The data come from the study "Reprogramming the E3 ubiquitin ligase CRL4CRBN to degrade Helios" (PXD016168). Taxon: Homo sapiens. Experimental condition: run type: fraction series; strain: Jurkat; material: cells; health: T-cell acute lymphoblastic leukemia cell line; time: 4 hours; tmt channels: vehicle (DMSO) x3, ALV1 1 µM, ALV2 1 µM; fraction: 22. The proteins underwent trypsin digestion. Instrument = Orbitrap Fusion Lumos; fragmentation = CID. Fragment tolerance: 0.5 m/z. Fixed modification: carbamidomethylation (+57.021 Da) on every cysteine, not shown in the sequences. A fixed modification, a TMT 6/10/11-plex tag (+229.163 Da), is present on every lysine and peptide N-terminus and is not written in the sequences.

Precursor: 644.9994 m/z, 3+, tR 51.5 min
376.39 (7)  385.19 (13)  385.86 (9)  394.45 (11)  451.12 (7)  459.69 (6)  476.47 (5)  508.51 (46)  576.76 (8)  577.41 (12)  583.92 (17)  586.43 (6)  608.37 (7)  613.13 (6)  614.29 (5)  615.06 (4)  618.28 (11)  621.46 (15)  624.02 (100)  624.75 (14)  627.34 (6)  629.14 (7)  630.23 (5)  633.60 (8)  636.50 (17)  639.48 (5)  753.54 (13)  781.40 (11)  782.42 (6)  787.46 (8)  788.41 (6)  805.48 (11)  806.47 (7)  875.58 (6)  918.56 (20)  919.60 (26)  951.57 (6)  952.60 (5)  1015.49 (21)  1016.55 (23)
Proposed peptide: SATNTTLPHMLM(ox)SQR - low, 55%; alternatively SATNTTLPHM(ox)LMSQR - very low, 30%
Protein: Transcriptional repressor p66-beta (GATAD2B, Q8WXI9); Residues: 250-264; Protein's organism: Homo sapiens
Explained peaks (top candidate):
376.39 (7) [unknown]  385.19 (13) [unknown]  385.86 (9) [unknown]  394.45 (11) [unknown]  451.12 (7) [unknown]  459.69 (6) [unknown]  476.47 (5) [unknown]  508.51 (46) [b8++ or y8++]  576.76 (8) [b9++]  577.41 (12) [unknown]  583.92 (17) [unknown]  586.43 (6) [b4-NH3]  608.37 (7) [unknown]  613.13 (6) [unknown]  614.29 (5) [unknown]  615.06 (4) [unknown]  618.28 (11) [unknown]  621.46 (15) [unknown]  624.02 (100) [unknown]  624.75 (14) [unknown]  627.34 (6) [unknown]  629.14 (7) [unknown]  630.23 (5) [unknown]  633.60 (8) [b10-H2O++]  636.50 (17) [unknown]  639.48 (5) [unknown]  753.54 (13) [unknown]  781.40 (11) [y6]  782.42 (6) [y6 iso1]  787.46 (8) [b6-H2O]  788.41 (6) [unknown]  805.48 (11) [b6]  806.47 (7) [b6 iso1]  875.58 (6) [unknown]  918.56 (20) [b7 or y7]  919.60 (26) [unknown]  951.57 (6) [unknown]  952.60 (5) [unknown]  1015.49 (21) [y8]  1016.55 (23) [unknown]